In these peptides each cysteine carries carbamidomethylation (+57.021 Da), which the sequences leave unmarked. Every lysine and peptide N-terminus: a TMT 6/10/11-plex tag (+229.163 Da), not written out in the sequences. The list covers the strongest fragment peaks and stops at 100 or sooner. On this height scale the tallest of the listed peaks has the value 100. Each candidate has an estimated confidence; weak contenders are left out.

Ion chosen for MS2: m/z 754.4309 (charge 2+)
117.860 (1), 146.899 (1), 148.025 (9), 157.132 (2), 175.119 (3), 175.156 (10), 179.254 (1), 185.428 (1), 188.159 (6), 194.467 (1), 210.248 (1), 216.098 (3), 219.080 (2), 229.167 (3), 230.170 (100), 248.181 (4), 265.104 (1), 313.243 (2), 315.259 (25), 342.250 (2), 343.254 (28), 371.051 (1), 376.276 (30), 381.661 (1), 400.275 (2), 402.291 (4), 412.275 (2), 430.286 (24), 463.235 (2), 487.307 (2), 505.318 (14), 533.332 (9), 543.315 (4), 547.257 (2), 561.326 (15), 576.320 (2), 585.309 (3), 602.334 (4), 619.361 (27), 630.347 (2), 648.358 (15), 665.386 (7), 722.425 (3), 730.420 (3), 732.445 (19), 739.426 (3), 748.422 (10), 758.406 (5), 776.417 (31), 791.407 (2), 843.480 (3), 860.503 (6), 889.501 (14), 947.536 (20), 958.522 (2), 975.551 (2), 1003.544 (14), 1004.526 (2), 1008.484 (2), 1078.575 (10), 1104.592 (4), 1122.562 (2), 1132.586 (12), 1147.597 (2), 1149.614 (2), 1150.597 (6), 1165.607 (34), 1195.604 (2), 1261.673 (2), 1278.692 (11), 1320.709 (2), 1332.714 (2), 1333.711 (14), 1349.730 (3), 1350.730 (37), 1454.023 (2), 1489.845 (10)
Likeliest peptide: LSMSQLNEK (high)
Mods: only the fixed ones | Formula: C59[13C]8H116N14[15N]2O20S | Precursor error: -0.6 ppm | Explained intensity: 73% | Cleavages seen: 8 of 8 | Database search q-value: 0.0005 | Source protein: ATP-dependent RNA helicase A (Dhx9, O70133) | Position in protein: 624-632 | Taxon: Mus musculus | Order not fixed by the main ion series: none
Interpreted peaks:
internal-SQ: 216.098
internal-SM: 219.080
tag ion: 230.170
a1: 315.259
b1: 343.254
y1: 376.276
a2: 402.291
b2-H2O: 412.275
b2: 430.286
y2-H2O: 487.307
y2: 505.318
a3: 533.332
b3-H2O: 543.315
b3: 561.326
y3-NH3: 602.334
y3: 619.361
b4-H2O: 630.347
b4: 648.358
y4: 732.445
a5: 748.422
b5-H2O: 758.406
b5: 776.417
y5-NH3: 843.480
y5: 860.503
b6: 889.501
y6: 947.536
a7: 975.551
b7: 1003.544
y7: 1078.575
a8: 1104.592
b8: 1132.586
y8-H2O: 1147.597
y8: 1165.607

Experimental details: Source organism: Mus musculus. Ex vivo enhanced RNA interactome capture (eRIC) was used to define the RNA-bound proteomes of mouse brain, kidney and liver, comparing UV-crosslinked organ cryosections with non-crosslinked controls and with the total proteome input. Recorded for this sample: strain: C57BL/6J; genotype: wild type. Digestion was done with trypsin. Source instrument: Orbitrap Fusion Lumos.